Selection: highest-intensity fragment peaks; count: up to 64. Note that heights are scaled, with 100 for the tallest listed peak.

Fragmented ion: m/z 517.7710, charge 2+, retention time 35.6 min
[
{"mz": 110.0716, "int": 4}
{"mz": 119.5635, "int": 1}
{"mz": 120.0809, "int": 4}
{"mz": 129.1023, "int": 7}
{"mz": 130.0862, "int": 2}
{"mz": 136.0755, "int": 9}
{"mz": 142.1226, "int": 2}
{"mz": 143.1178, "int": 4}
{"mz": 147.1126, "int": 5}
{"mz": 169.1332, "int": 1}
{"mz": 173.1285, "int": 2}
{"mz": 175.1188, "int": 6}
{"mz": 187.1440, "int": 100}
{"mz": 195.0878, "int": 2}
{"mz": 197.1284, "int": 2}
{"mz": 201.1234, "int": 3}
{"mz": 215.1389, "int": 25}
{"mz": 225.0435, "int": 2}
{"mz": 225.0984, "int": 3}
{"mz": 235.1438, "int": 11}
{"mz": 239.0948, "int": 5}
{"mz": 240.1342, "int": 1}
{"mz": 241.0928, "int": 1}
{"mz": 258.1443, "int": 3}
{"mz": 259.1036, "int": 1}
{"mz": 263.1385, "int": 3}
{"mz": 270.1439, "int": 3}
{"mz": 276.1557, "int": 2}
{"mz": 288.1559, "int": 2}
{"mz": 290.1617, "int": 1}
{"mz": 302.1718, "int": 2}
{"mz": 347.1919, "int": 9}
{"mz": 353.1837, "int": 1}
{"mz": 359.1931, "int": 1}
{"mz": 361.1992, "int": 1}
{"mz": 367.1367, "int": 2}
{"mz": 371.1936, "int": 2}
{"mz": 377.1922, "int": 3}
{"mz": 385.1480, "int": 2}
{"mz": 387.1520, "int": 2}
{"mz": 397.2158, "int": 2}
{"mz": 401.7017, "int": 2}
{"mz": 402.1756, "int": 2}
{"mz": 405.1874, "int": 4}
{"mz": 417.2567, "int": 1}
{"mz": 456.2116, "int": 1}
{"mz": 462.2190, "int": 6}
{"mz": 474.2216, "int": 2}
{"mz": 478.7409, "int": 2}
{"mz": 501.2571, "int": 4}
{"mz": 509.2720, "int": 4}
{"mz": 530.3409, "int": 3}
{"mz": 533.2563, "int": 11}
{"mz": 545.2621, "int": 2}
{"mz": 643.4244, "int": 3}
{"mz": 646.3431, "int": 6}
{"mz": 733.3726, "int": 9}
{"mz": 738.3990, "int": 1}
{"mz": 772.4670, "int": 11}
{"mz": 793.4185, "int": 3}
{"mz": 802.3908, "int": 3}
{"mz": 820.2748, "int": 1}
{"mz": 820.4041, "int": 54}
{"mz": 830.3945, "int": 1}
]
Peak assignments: 147.1126 y1 | 276.1557 y2 | 347.1919 y3 | 462.2190 y4 | 533.2563 y5 | 646.3431 y6 | 733.3726 y7 | 820.4041 y8 | 215.1389 b2 | 302.1718 b3 | 129.1023 y1-H2O | 130.0862 y1-NH3 | 258.1443 y2-H2O | 802.3908 y8-H2O | 401.7017 y8-H2O²⁺ | 197.1284 b2-H2O | 371.1936 b4-H2O | 187.1440 a2 | 173.1285 internal-LS-CO | 201.1234 internal-LS | 270.1439 internal-LSS-H2O | 288.1559 internal-LSS | 359.1931 internal-SSIA | 387.1520 internal-ADAE
Candidate sequences:
1. TLSSIADAEK [confident, 99%]
Mods: none | Monoisotopic mass: 1033.5292 Da | Precursor mass error: -1.6 ppm | Intensity explained: 68% | Cleavages seen: 8 of 9 | Protein match: Synaptic vesicle protein EHS-1 and related EH domain proteins (A0A0F7SF04) | Protein's organism: Phaffia rhodozyma

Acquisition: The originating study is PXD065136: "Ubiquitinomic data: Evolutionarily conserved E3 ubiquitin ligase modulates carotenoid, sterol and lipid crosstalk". Derived from Phaffia rhodozyma. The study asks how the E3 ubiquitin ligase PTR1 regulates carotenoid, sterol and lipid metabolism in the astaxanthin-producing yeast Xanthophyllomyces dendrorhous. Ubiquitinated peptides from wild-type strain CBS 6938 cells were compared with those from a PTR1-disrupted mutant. Experimental condition: strain: CBS 6938; genotype: wild type; material: cells; time: 12 h culture; extract: K-ε-GG ubiquitin remnant peptide enrichment. Digest: trypsin. Which instrument and fragmentation? Q Exactive HF-X and HCD.